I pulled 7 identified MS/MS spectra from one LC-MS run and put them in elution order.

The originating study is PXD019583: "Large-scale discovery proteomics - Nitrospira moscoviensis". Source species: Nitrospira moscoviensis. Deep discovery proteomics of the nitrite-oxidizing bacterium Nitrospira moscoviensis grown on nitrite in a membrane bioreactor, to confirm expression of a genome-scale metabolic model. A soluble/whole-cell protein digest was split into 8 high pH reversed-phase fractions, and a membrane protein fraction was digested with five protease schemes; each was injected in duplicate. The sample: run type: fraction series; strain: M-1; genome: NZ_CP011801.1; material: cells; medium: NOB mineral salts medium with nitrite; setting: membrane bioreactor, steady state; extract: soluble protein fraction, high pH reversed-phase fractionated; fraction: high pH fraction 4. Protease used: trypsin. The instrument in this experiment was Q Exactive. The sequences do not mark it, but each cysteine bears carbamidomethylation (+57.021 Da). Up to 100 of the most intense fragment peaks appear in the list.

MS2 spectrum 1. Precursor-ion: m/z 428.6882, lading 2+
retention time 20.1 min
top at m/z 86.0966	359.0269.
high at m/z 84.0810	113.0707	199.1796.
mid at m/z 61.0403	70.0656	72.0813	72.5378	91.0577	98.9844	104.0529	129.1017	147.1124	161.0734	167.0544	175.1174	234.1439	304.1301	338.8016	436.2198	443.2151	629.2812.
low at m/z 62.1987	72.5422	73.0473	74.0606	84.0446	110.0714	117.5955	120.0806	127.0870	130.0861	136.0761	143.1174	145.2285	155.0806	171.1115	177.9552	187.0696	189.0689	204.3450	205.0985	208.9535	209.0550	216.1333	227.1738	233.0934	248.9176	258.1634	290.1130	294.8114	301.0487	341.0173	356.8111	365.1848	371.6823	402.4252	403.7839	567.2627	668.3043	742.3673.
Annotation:
ion	m/z
immonium T	74.0606
immonium K-NH3	84.0810
immonium M	104.0529
y1-H2O	129.1017
y1-NH3	130.0861
y1	147.1124
a2	161.0734
b2	189.0689
y2-H2O	216.1333
y2	234.1439
b3	290.1130
y3	365.1848
y4	436.2198
y5	567.2627
y6	668.3043
Peptide: GMTMAMSK 90%
Modified residues: none
Mass error: -4.0 ppm
Explained intensity: 22%

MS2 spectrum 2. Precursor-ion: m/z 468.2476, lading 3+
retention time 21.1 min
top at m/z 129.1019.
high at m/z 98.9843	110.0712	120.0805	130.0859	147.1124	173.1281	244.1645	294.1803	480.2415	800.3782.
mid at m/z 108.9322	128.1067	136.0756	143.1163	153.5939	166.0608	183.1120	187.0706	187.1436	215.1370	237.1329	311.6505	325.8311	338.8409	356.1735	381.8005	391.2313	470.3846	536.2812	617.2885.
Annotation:
ion	m/z
immonium H	110.0712
immonium F	120.0805
y1-H2O	129.1019
y1-NH3	130.0859
y1	147.1124
b2	237.1329
y2	294.1803
y4	480.2415
Peptide: VHKGTTDAIGEFK 90%
Modified residues: none
Mass error: -3.0 ppm
Explained intensity: 46%

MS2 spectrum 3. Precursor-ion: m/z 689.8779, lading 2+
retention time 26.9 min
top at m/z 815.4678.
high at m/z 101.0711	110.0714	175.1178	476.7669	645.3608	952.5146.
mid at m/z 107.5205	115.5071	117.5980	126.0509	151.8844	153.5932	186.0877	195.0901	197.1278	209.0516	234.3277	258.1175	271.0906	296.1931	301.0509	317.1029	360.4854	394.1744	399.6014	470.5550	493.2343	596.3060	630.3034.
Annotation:
ion	m/z
immonium Q	101.0711
immonium H	110.0714
y1	175.1178
internal GQ	186.0877
y9^2	476.7669
y11-NH3^2	596.3060
y6	645.3608
y8	815.4678
Peptide: LGQQHGLSAQALR 90%
Modified residues: none
Mass error: -4.7 ppm
Explained intensity: 41%

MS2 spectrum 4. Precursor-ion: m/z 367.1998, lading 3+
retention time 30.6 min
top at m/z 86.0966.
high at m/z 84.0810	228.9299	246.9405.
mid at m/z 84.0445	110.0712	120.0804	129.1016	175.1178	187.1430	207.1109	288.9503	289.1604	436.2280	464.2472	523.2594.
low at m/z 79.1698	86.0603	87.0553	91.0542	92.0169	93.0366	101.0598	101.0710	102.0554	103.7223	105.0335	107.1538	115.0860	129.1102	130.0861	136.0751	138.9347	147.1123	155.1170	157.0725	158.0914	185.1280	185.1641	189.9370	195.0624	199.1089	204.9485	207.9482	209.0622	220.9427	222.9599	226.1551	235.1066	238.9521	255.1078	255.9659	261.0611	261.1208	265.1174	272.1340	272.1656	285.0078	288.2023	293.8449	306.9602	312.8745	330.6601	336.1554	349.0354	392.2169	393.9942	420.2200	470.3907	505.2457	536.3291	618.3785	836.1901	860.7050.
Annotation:
ion	m/z
immonium K-NH3	84.0810
immonium L/I	86.0966
immonium N	87.0553
immonium F	120.0804
immonium Y	136.0751
y1-NH3	158.0914
y1	175.1178
y2-NH3	272.1340
y2	289.1604
internal TYA	336.1554
y3	436.2280
b4	464.2472
y4-H2O	505.2457
y4	523.2594
Peptide: KTYAISFNR 99%
Modified residues: none
Mass error: -4.2 ppm
Explained intensity: 45%

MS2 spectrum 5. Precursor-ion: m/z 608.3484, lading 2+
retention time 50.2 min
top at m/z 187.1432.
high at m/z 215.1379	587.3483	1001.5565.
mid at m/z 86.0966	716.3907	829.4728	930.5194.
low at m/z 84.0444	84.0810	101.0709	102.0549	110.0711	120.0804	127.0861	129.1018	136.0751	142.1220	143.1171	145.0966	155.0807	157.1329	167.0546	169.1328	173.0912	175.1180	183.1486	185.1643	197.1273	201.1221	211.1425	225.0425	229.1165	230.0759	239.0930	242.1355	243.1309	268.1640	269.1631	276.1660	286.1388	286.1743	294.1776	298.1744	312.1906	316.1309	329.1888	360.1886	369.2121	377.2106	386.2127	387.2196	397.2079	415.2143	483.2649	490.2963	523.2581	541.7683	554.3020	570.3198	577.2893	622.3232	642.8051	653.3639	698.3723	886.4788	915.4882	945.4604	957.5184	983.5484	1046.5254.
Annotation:
ion	m/z
immonium E-H2O	84.0444
immonium L/I	86.0966
immonium E	102.0549
internal AT-CO	145.0966
internal AT-H2O	155.0807
internal AT	173.0912
y1	175.1180
internal PL-CO	183.1486
a2	187.1432
b2-H2O	197.1273
internal PL	211.1425
b2	215.1379
internal LE	243.1309
b3-H2O	268.1640
y2	276.1660
b3	286.1743
y5^2	294.1776
internal PLT	312.1906
y3-NH3	360.1886
b4-H2O	369.2121
y3	377.2106
b4	387.2196
internal ATLE	415.2143
y4	490.2963
y5-NH3	570.3198
y5	587.3483
y6	716.3907
y7	829.4728
y8	930.5194
y9-H2O	983.5484
y9	1001.5565
Peptide: TIATLEPLTTR 99%
Modified residues: none
Mass error: -3.9 ppm
Explained intensity: 79%
Probable co-eluting peptide: VEPGRPDVPPEHAMYVVAPGPGR (4+), giving b2 229.1165, y3 329.1888, y4 386.2127, y5 483.2649, y6 554.3020

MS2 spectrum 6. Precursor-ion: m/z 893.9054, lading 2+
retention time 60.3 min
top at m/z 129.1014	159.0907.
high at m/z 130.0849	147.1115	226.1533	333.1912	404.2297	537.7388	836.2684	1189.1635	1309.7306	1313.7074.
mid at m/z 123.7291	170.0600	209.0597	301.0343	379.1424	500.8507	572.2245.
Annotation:
ion	m/z
y1-H2O	129.1014
y1-NH3	130.0849
y1	147.1115
immonium W	159.0907
b2	226.1533
y2	333.1912
internal CAF	379.1424
y3	404.2297
Peptide: KPTDEEYAACAFAWK 90%
Modified residues: only the fixed ones
Mass error: -3.9 ppm
Explained intensity: 57%

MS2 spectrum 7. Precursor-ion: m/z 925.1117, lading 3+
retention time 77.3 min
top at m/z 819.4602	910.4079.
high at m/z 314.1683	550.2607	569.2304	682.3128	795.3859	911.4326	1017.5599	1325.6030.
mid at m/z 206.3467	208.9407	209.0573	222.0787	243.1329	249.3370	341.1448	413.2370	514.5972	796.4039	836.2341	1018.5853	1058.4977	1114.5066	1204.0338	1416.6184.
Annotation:
ion	m/z
internal PDQ	341.1448
b5	569.2304
b6	682.3128
b7	795.3859
y7	819.4602
b8	910.4079
y9	1017.5599
b10	1114.5066
b13	1416.6184
Peptide: (-17.03)-QRGEDIIDFGMGNPDQPTPPHIVEK 90%
Modified residues: cyclisation to pyroglutamate on the N-terminus
Mass error: -1.6 ppm
Explained intensity: 51%
Probable co-eluting peptide: IEAVLAEANQYVPYDR (2+), giving b2 243.1329, b3 314.1683, b4 413.2370, y4 550.2607, y11 1325.6030